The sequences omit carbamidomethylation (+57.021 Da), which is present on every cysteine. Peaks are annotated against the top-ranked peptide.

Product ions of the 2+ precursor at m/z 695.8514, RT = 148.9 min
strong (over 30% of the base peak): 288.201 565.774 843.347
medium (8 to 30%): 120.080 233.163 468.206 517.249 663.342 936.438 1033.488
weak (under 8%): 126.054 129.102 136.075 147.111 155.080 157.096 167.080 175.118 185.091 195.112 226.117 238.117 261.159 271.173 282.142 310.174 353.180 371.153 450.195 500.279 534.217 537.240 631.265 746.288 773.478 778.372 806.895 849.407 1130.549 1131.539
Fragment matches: y(1) (175.118), y(2) (288.201), y(4) (500.279), y(5) (663.342), y(6) (778.372), y(7) (849.407), y(8) (936.438), y(9) (1033.488), y(9)^2 (517.249), y(10) (1130.549), y(10)^2 (565.774), b(2) (261.159), y(2)-17 (271.173), a(2) (233.163), PS-28 internal (157.096), PS-18 internal (167.080), PS internal (185.091), PP internal (195.112), PPS internal (282.142), PPSA internal (353.180), PSAD internal (371.153), PPSAD internal (468.206), PSADY internal (534.217), PPSADY internal (631.265), imm F (120.080), imm Y (136.075)
Putative peptide: LFPPSADYPDLR, very strong
Theoretical neutral mass: 1389.6929 Da | Matched intensity: 81% | Cleavages seen: 9 of 11 | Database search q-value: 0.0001 | Order not shown by the fragments: L1-F2, P9-D10

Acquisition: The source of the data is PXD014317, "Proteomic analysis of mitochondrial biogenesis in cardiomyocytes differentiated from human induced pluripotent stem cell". Species listed for the study: Homo sapiens and Mus musculus. The sample: material: iPSC-derived cardiomyocytes; time: day 115 of differentiation; extract: mitochondria-enriched protein extract. Digestion: trypsin. Acquired on Q Exactive.